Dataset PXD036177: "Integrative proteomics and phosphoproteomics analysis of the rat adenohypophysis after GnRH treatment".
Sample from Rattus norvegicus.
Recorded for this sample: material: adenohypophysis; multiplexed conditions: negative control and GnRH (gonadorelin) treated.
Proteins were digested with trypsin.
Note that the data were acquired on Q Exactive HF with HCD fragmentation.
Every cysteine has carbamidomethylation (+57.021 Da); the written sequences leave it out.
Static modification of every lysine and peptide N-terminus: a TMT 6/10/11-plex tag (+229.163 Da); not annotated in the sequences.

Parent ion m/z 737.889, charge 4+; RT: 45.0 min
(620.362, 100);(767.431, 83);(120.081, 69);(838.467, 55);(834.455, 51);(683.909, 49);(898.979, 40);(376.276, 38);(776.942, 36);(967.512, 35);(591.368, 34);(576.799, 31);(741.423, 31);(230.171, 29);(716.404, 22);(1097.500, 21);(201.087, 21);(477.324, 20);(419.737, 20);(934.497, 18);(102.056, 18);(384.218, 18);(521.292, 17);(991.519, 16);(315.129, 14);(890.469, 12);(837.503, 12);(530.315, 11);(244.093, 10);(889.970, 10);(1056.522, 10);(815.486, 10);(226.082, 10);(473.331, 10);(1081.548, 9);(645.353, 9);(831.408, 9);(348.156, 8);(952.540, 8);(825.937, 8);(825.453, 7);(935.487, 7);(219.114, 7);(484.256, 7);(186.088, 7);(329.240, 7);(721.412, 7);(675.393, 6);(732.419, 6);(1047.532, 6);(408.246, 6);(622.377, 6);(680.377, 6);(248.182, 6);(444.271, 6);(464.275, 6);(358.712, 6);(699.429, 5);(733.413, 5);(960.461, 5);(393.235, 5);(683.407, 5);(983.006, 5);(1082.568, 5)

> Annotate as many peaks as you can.
m/z 376.276: y1
m/z 477.324: y2
m/z 591.368: y3
m/z 837.503: y5
m/z 952.540: y6
m/z 683.909: y8++
m/z 741.423: y9++
m/z 776.942: y10++
m/z 834.455: y11++
m/z 898.979: y12++
m/z 934.497: y13++
m/z 991.519: y14++
m/z 393.235: b1
m/z 464.275: b2
m/z 521.292: b3
m/z 620.362: b4
m/z 767.431: b5
m/z 838.467: b6
m/z 967.512: b7
m/z 1081.548: b8
m/z 1056.522: b16++
m/z 721.412: y4-NH3
m/z 675.393: y8-NH3++
m/z 732.419: y9-H2O++
m/z 825.453: y11-H2O++
m/z 825.937: y11-NH3++
m/z 889.970: y12-H2O++
m/z 890.469: y12-NH3++
m/z 983.006: y14-NH3++
m/z 186.088: int. NA
m/z 201.087: int. AE
m/z 219.114: int. FA
m/z 226.082: int. EN-H2O
m/z 244.093: int. EN
m/z 315.129: int. AEN
m/z 348.156: int. FAE
m/z 530.315: int. DGK
m/z 102.056: imm(E)
m/z 120.081: imm(F)
m/z 230.171: whole tag

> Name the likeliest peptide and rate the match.
YAGVFAENAEDADGKDVFNTK (confident)

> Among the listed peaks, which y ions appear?
y1, y2, y3, y5, y6, y8, y9, y10, y11, y12, y13 and y14.